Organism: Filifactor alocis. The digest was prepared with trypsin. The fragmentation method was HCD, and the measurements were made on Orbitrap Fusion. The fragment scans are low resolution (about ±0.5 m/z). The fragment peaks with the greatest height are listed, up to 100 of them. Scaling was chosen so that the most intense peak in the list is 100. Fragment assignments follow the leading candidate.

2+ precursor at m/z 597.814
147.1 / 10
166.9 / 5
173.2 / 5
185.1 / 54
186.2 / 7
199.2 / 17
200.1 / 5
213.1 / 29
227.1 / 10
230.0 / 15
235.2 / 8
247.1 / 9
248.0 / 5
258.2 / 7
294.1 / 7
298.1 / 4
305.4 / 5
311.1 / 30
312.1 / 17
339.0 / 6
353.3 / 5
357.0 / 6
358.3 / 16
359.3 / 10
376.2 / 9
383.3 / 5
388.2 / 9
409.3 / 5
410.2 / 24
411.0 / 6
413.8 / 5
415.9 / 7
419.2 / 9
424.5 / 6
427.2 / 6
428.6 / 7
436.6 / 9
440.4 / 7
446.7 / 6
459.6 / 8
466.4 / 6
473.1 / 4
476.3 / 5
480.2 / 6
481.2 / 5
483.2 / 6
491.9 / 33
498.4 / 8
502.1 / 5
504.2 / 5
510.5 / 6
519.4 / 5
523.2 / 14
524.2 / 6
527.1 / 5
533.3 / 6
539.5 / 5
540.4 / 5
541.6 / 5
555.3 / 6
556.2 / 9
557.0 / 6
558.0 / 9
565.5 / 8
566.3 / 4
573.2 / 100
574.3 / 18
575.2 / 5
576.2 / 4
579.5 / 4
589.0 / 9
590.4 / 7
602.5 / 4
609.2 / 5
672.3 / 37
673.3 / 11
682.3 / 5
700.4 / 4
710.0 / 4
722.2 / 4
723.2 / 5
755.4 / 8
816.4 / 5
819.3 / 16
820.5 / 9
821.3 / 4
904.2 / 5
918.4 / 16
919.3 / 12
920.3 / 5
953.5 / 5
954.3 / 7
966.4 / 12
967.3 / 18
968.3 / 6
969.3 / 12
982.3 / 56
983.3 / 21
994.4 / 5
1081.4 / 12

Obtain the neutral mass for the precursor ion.
Subtract 1.00728 from the m/z and multiply the result by 2: 1193.613 Da.

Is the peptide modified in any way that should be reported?
Yes. The peptide carries the following: oxidation on M4.

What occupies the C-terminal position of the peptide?
Lysine, written K.

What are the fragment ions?
147.1 y1 +K
419.2 y4 +NAS
573.2 y6 +PG
672.3 y7 +V
819.3 y8 +M[Oxidation]
410.2 y8^2+
982.3 y9 +Y
491.9 y9^2+
1081.4 y10 +V
213.1 b2 +IV
376.2 b3 +Y
523.2 b4 +M[Oxidation]
555.3 y6-18
556.2 y6-17
185.1 a2
589.0 precursor-18^2+
524.2 b4 iso1
574.3 y6 iso1
673.3 y7 iso1
983.3 y9 iso1

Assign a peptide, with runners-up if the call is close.
IVYM[Oxidation]VPGNASK
ID confidence: high

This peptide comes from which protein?
Efflux ABC transporter, permease protein (HMPREF0389_01564, D6GTX4), residues 94 to 104.

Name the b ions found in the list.
b2, b3 and b4.

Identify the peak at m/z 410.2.
m/z 410.2 is labelled y8^2+, which refers to the last 8 residues (MVPGNASK), charge 2+.

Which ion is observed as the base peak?
m/z 573.2: y6, the last 6 residues (PGNASK), charge 1+.